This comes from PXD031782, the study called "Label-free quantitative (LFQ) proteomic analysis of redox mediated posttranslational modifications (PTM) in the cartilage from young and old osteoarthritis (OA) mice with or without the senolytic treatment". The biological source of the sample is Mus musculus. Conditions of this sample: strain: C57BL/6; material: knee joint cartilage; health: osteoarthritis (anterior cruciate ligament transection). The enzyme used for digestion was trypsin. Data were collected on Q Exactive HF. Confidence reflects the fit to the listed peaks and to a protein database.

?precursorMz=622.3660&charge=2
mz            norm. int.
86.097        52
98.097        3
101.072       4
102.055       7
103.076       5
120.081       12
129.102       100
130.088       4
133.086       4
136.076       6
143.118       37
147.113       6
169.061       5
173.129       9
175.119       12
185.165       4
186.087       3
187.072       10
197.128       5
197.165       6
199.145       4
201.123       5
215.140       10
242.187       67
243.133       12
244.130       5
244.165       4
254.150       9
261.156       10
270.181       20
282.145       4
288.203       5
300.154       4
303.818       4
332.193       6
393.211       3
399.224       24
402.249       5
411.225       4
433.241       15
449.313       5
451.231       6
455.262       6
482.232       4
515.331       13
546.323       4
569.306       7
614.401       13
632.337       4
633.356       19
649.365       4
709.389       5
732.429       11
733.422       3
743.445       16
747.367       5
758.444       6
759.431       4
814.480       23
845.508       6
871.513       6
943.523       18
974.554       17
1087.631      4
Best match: (+57.02)-VLELVSITANK (0.85) or something else (0.15)
PTMs: carbamidomethylation on the N-terminus
Chemical formula: C55H98N14O18
Calculated monoisotopic mass: 1242.7184 Da
Mass error: -0.7 ppm
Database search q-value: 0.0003
Protein's organism: Mus musculus
Neutral mass: 1242.717 Da
Residues whose order the peaks leave open: none
Explained peaks: imm L/I at 86.097; imm E at 102.055; a1 at 129.102; y1-NH3 at 130.088; y1 at 147.113; internal-SI-CO at 173.129; internal-AN at 186.087; internal-IT-H2O at 197.128; internal-SI at 201.123; internal-IT at 215.140; a2 at 242.187; internal-LE at 243.133; y2-NH3 at 244.130; y2 at 261.156; b2 at 270.181; y3 at 332.193; b3 at 399.224; y4 at 433.241; y5 at 546.323; y6 at 633.356; y7 at 732.429; y8 at 845.508; y9 at 974.554; y10 at 1087.631